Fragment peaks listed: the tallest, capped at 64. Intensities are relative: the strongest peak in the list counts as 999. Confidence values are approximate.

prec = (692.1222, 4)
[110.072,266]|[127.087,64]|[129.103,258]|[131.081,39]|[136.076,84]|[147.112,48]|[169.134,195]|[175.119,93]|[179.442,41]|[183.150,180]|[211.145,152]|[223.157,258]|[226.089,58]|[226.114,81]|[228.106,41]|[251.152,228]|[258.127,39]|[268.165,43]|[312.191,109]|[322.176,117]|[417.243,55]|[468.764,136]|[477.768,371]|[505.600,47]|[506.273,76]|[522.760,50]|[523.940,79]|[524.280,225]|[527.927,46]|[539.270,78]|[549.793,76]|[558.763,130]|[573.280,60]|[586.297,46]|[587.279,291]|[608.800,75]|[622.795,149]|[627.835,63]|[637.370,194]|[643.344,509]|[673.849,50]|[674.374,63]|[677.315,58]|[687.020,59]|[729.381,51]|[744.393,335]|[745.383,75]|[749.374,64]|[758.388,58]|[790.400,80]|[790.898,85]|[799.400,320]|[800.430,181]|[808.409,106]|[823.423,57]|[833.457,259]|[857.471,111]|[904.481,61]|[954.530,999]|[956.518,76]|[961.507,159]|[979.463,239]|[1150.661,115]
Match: HISSVLYKENTGQGTPVPLTPEIER
Estimated probability: 99%
Modifications: none; Monoisotopic mass: 2764.4396 Da; Cleavages seen: 13 of 24; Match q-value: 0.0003; From protein: Nebulin isoform X1 (NEB, A0ABM5F1Q5); Species: Pogona vitticeps; Precursor neutral mass: 2764.460 Da
Matched peaks: y8 954.530 | y5 643.344 | y8^2+ 477.768 | y6 744.393 | b15-H2O^2+ 799.400 | imm. H 110.072 | a2 223.157 | b2 251.152 | b5 524.280 | b6 637.370 | b7 800.430 | int(PL-CO) 183.150 | int(PL) 211.145 | y8-H2O^2+ 468.764 | y5^2+ 322.176 | y10 1150.661 | y7 857.471 | int(PLT) 312.191 | b15^2+ 808.409 | y1 175.119 | imm. Y 136.076 | b15^3+ 539.270 | b5-H2O 506.273 | b14-NH3^2+ 749.374 | b11-H2O^2+ 627.835 | y3 417.243 | b13^2+ 729.381 | b14^3+ 505.600

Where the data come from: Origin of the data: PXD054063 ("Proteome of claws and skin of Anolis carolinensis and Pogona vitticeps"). Organisms in this study: Anolis carolinensis and Pogona vitticeps. The digest was prepared with trypsin. Spectra were recorded on Orbitrap Exploris 480 using HCD fragmentation.